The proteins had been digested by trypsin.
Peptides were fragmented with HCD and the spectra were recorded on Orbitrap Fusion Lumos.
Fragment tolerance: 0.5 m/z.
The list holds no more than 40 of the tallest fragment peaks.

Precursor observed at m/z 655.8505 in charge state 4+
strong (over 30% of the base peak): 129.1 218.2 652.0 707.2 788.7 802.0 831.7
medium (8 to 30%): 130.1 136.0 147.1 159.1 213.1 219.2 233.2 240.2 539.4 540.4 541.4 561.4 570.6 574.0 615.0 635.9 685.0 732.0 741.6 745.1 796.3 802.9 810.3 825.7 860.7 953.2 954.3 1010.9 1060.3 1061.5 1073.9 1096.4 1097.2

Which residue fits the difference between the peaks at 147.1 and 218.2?
The step is 71.1; alanine (A) has residue mass 71.0 and matches it.

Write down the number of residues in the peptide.
The peptide is 24 residues long.

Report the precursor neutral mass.
Evaluating 4 × (m/z − 1.00728) gives 2619.373 Da.

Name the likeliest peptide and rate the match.
- KEMLVDGQTHLVLIREEAGAPDAK | 0.99

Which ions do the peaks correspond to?
y1-H2O+ 129.1; y1+ 147.1; y2+ 218.2; b2-H2O+ 240.2; y15+++ or y6-H2O+ 540.4; b10++ 570.6; y16+++ 574.0; y13++ 685.0; y20+++ 707.2; y14++ 741.6; y21+++ 745.1; y22+++ 788.7; b22+++ 802.0; y15++ 810.3; b23+++ or y23-H2O+++ 825.7; y23+++ 831.7; y16++ 860.7; y18++ 953.2; y19++ 1010.9; y20++ 1060.3; b20++ 1096.4

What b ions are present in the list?
b10, b20 and b22.

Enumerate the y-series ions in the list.
y1, y2, y13, y14, y15, y16, y18, y19, y20, y21, y22 and y23.